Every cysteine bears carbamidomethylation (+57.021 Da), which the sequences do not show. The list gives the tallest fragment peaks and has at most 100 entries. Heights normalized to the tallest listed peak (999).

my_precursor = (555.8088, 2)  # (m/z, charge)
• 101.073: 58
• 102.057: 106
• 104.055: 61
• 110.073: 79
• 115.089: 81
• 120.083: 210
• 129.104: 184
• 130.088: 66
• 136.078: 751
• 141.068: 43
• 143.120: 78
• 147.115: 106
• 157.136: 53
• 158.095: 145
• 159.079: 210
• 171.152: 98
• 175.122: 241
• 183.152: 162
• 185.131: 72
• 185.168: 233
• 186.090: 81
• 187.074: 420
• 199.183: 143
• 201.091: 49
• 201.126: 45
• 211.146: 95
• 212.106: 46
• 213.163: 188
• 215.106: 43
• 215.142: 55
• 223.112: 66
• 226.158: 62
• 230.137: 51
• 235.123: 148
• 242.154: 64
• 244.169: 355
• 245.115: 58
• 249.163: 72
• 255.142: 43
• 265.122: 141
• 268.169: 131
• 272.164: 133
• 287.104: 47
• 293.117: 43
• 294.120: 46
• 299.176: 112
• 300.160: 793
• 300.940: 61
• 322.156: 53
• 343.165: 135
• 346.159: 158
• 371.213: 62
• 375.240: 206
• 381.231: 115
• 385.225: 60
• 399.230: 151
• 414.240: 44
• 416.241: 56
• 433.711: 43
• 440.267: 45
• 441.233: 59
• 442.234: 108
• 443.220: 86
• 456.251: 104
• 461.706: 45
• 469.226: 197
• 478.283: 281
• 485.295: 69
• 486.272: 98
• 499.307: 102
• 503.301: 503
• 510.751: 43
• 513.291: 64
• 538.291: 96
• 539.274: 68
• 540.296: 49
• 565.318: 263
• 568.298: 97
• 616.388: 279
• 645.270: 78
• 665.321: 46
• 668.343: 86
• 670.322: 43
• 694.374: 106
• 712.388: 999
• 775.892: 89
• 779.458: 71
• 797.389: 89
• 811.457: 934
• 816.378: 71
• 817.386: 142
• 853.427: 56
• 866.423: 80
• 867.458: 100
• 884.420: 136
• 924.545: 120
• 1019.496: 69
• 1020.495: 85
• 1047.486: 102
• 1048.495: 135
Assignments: 147.115 is y1 +K, 244.169 is y2 +P, 381.231 is y3 +H, 478.283 is y4 +P, 565.318 is y5 +S, 712.388 is y6 +F, 811.457 is y7 +V, 924.545 is y8 +I, 187.074 is b2 +N(+0.98)A, 300.160 is b3 +I, 399.230 is b4 +V, 129.104 is y1-H2O, 130.088 is y1-NH3, 226.158 is y2-H2O, 694.374 is y6-H2O, 159.079 is a2, 272.164 is a3, 322.156 is internal SPH, 469.226 is internal FSPH, 110.073 is imm H, 120.083 is imm F
Matches:
#1 N(+0.98)AIVFSPHPK, very strong, 98%
Mods: deamidation on N1
Formula: C52H79N13O14
Error: +14.5 ppm
Bond coverage: 8 of 9
Species: Brochothrix thermosphacta
Residues whose order the peaks leave open: N1-A2

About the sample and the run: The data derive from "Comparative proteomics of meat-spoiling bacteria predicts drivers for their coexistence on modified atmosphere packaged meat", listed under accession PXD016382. Conditions of this sample: material: bacterial cells; medium: meat simulation medium; time: exponential growth phase. Enzyme: trypsin. The mass spectrometer used was Q Exactive HF-X, with HCD as the fragmentation method.